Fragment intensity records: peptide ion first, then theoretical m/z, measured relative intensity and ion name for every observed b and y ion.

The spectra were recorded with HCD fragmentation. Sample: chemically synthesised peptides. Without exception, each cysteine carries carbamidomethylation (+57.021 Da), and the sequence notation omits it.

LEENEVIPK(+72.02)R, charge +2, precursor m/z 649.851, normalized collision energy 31
(175.119; 81) = y1
(243.134; 25) = b2
(372.177; 3) = b3
(375.235; 2) = y2
(407.245; 1) = y6^2
(472.288; 100) = y3
(486.219; 4) = b4
(585.372; 57) = y4
(615.262; 12) = b5
(684.440; 34) = y5
(714.330; 2) = b6
(813.483; 11) = y6
(827.415; 1) = b7
(927.526; 16) = y7
(1056.568; 35) = y8
(1185.611; 5) = y9

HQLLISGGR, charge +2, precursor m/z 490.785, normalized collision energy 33
(175.119; 12) = y1
(232.140; 1) = y2
(266.125; 45) = b2
(289.162; 5) = y3
(376.194; 22) = y4
(379.209; 9) = b3
(489.278; 22) = y5
(492.293; 5) = b4
(602.362; 43) = y6
(605.377; 2) = b5
(715.446; 100) = y7
(843.505; 64) = y8

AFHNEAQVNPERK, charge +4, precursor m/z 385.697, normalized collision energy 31
(147.113; 22) = y1
(152.111; 2) = y2^2
(219.113; 3) = b2
(235.611; 1) = b4^2
(248.145; 2) = y6^3
(265.158; 44) = y4^2
(300.132; 17) = b5^2
(303.214; 10) = y2
(314.510; 3) = y8^3
(322.180; 37) = y5^2
(356.172; 13) = b3
(371.714; 12) = y6^2
(399.680; 2) = b7^2
(432.257; 7) = y3
(435.743; 14) = y7^2
(441.225; 9) = y11^3
(449.214; 1) = b8^2
(470.215; 12) = b4
(471.262; 6) = y8^2
(529.309; 100) = y4
(535.783; 2) = y9^2
(592.805; 4) = y10^2
(599.257; 30) = b5
(643.352; 54) = y5
(661.334; 2) = y11^2
(670.294; 22) = b6
(742.421; 17) = y6
(798.353; 7) = b7
(870.479; 1) = y7
(897.421; 1) = b8
(941.516; 1) = y8
(1011.464; 1) = b9

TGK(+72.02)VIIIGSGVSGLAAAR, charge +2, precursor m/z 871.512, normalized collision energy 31
(159.076; 2) = b2
(175.119; 15) = y1
(246.156; 5) = y2
(317.193; 6) = y3
(359.193; 100) = b3
(388.230; 7) = y4
(458.261; 52) = b4
(473.259; 5) = y11^2
(501.314; 4) = y5
(558.336; 6) = y6
(571.345; 37) = b5
(586.343; 2) = y13^2
(645.368; 7) = y7
(684.429; 22) = b6
(744.436; 5) = y8
(797.513; 3) = b7
(801.458; 13) = y9
(854.535; 1) = b8
(888.490; 21) = y10
(941.567; 2) = b9
(945.511; 93) = y11
(998.588; 3) = b10
(1058.595; 67) = y12
(1097.656; 3) = b11
(1171.679; 57) = y13
(1284.763; 40) = y14
(1383.832; 15) = y15

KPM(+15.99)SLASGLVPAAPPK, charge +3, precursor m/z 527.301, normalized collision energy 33
(147.113; 12) = y1
(171.113; 3) = y3^2
(226.155; 2) = b2
(244.166; 11) = y2
(290.676; 48) = y6^2
(340.211; 2) = y7^2
(341.218; 88) = y3
(373.190; 2) = b3
(394.702; 1) = b8^2
(412.255; 18) = y4
(460.222; 2) = b4
(483.293; 9) = y5
(573.307; 3) = b5
(580.345; 100) = y6
(644.344; 3) = b6
(679.414; 7) = y7
(731.376; 2) = b7
(788.397; 45) = b8
(849.519; 1) = y9
(901.481; 50) = b9
(936.551; 9) = y10
(1000.550; 7) = b10

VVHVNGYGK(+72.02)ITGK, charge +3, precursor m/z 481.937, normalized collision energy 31
(147.113; 27) = y1
(199.144; 3) = b2
(204.134; 42) = y2
(209.637; 2) = y4^2
(275.161; 4) = b5^2
(303.672; 2) = b6^2
(305.182; 65) = y3
(309.695; 5) = y5^2
(336.203; 28) = b3
(338.205; 11) = y6^2
(413.714; 1) = b8^2
(418.266; 54) = y4
(419.737; 3) = y7^2
(435.271; 11) = b4
(505.269; 3) = y9^2
(513.772; 1) = b9^2
(549.314; 7) = b5
(570.314; 1) = b10^2
(606.336; 41) = b6
(618.382; 20) = y5
(620.838; 1) = b11^2
(623.333; 4) = y11^2
(672.867; 3) = y12^2
(675.404; 100) = y6
(769.399; 5) = b7
(826.421; 11) = b8
(838.467; 5) = y7
(895.488; 3) = y8
(1009.531; 6) = y9
(1026.537; 7) = b9
(1108.600; 2) = y10

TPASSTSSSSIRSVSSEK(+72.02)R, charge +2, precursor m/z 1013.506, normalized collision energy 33
(175.119; 100) = y1
(199.108; 33) = b2
(270.145; 28) = b3
(357.177; 72) = b4
(375.235; 10) = y2
(444.209; 13) = b5
(545.257; 71) = b6

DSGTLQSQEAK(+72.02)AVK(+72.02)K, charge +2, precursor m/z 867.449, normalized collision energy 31
(147.113; 23) = y1
(203.066; 12) = b2
(260.088; 19) = b3
(347.229; 55) = y2
(361.135; 55) = b4
(446.297; 35) = y3
(459.269; 1) = y7^2
(474.219; 27) = b5
(517.334; 55) = y4
(602.278; 5) = b6
(630.843; 3) = y10^2
(644.804; 1) = b12^2
(689.310; 1) = b7
(694.339; 1) = b13^2
(717.451; 32) = y5
(766.420; 3) = y13^2
(788.488; 41) = y6
(794.397; 1) = b14^2
(817.369; 5) = b8
(917.530; 38) = y7
(946.411; 2) = b9
(1017.448; 3) = b10
(1045.589; 24) = y8
(1132.621; 100) = y9
(1260.679; 41) = y10
(1288.602; 1) = b12
(1373.763; 19) = y11
(1474.811; 1) = y12